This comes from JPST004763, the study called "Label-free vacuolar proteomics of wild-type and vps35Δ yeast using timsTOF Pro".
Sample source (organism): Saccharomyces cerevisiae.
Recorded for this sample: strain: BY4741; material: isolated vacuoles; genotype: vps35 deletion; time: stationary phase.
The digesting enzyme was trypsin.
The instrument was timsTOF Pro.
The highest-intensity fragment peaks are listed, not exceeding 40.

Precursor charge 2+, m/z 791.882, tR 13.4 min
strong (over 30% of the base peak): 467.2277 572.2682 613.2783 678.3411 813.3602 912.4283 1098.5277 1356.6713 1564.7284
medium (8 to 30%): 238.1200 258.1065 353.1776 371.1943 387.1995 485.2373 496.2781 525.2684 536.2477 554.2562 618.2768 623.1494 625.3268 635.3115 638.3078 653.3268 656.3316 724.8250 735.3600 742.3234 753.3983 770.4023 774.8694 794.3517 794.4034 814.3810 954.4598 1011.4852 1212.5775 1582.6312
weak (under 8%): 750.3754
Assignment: EQLNSVVAESESYK - 0.99
Calculated mass: 1581.7522 Da
Share of listed intensity explained: 52%
Bonds covered: 8 of 13
Protein's organism: Saccharomyces cerevisiae
Neutral mass: 1581.749 Da
Order not fixed by the main ion series: E1-Q2, S10-K14
Peak assignments: y5 = 613.2783; y6 = 742.3234; y7 = 813.3602; y8 = 912.4283; y9 = 1011.4852; y10 = 1098.5277; y11 = 1212.5775; b2 = 258.1065; b3 = 371.1943; b4 = 485.2373; b5 = 572.2682; b7 = 770.4023; b3-H2O = 353.1776; b4-H2O = 467.2277; b5-H2O = 554.2562; b6-H2O = 653.3268